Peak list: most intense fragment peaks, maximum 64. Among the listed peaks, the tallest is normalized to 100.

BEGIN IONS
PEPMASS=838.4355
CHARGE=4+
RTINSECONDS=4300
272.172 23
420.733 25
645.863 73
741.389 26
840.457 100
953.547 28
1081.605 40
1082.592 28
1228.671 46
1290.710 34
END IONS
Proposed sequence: SRVETPAVLQFWGMELDTPAAEHSSLILPR
ID confidence: 0.60
Precursor neutral mass: 3349.713 Da
Marked peaks:
272.172 y2
420.733 b8^2
645.863 y12^2
741.389 b7
840.457 b8
953.547 b9
1081.605 b10
1228.671 b11
1290.710 y12

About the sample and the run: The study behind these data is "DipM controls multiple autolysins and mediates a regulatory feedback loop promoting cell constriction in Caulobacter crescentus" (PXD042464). This sample is of Caulobacter vibrioides origin. Experimental condition: strain: NA1000 derivative; material: cells; extract: anti-FLAG co-immunoprecipitation after formaldehyde crosslinking. The protein sample was treated with trypsin for digestion. Spectra from Q Exactive Plus, fragmentation method HCD.